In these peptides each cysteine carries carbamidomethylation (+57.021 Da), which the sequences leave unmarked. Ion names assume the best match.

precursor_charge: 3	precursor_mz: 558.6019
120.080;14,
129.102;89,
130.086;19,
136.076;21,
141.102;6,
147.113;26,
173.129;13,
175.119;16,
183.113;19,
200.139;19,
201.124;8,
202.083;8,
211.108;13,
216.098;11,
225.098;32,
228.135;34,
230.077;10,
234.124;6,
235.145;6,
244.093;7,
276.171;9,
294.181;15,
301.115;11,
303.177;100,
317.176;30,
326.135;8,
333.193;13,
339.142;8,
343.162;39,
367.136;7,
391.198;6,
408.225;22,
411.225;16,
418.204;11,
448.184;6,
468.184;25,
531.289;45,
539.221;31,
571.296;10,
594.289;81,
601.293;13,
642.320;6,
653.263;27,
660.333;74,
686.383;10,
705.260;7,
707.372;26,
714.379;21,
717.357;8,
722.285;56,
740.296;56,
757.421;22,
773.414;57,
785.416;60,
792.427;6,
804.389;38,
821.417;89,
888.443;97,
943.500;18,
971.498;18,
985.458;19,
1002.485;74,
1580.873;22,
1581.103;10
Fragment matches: {"y1+ +K": 147.11, "y2+ +F": 294.18, "y3+ +N": 408.23, "y5+ +GE": 594.29, "y6+ +L": 707.37, "y7+ +N": 821.42, "b2+ +SH": 225.10, "b3+ +N": 339.14, "b4+ +E": 468.18, "b5+ +A": 539.22, "b6+ +N": 653.26, "b7+ +S": 740.30, "y1-H2O+": 129.10, "y1-NH3+": 130.09, "y2-H2O+": 276.17, "y3-NH3+": 391.20, "y7-NH3+": 804.39, "b7-H2O+": 722.29, "int(GEN)": 301.12, "int(GENF)": 448.18, "immonium F": 120.08}
Likeliest peptide: SHNEANSINLGENFK (confidence 0.99)
Modifications: none | Molecular formula: C70H108N22O26 | Calculated monoisotopic mass: 1672.7805 Da | Mass error: +2.0 ppm | Share of listed intensity explained: 40% | Precursor neutral mass: 1672.784 Da
Another precursor seems to contribute: INDLELDQR, 2+, precursor 558.29. Ions: y1+ 175.12, b2+ 228.14, y2+ 303.18, b3+ 343.16, y3+ 418.20, y4+ 531.29, y5+ 660.33, y6+ 773.41, y7+ 888.44, y8+ 1002.49

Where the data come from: Sample: Schistosoma mansoni. Sample conditions: material: esophageal fragment; time: adult, 45 days after mouse infection. Protease for the digest: trypsin.